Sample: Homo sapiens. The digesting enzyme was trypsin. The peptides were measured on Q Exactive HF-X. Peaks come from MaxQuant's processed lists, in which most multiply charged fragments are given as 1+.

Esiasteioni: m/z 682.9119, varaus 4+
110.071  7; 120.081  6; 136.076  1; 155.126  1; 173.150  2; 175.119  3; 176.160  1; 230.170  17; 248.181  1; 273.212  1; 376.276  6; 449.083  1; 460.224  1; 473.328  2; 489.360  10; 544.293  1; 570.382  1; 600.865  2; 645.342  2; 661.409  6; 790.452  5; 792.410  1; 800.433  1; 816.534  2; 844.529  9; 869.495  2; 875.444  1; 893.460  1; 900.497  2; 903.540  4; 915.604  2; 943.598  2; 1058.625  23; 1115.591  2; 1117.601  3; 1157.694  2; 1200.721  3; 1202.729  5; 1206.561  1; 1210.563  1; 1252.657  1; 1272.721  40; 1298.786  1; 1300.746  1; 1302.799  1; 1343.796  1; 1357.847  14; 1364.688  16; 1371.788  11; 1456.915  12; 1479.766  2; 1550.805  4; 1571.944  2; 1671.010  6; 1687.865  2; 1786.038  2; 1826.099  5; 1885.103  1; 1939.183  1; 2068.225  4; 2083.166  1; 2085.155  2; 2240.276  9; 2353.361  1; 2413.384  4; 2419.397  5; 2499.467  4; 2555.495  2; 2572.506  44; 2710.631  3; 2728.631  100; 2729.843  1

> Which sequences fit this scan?
(+229.16)-AK(+229.16)GEVDVDVPK(+229.16)LEGDLK(+229.16) (very strong)

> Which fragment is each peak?
376.276 y1
489.360 y2
661.409 y4
790.452 y5
903.540 y6
1357.847 y8
1456.915 y9
1571.944 y10
1671.010 y11
1786.038 y12
1885.103 y13
844.529 b4
943.598 b5
1058.625 b6
1157.694 b7
1272.721 b8
1371.788 b9
1826.099 b11
1939.183 b12
2068.225 b13
2240.276 b15
2353.361 b16
273.212 a1
816.534 a4
915.604 a5
1343.796 a9
2728.631 parent
869.495 int. PK(+229.16)LEGD
230.170 whole tag

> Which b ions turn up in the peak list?
b4, b5, b6, b7, b8, b9, b11, b12, b13, b15 and b16.

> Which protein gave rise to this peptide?
Neuroblast differentiation-associated protein AHNAK (AHNAK, Q09666), residues 2400 to 2416.

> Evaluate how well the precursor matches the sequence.
Theory gives m/z 682.9121; the error is then -0.3 ppm.

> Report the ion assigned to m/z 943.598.
It is b5 at m/z 943.598: the first 5 residues (AKGEV), charge 1+.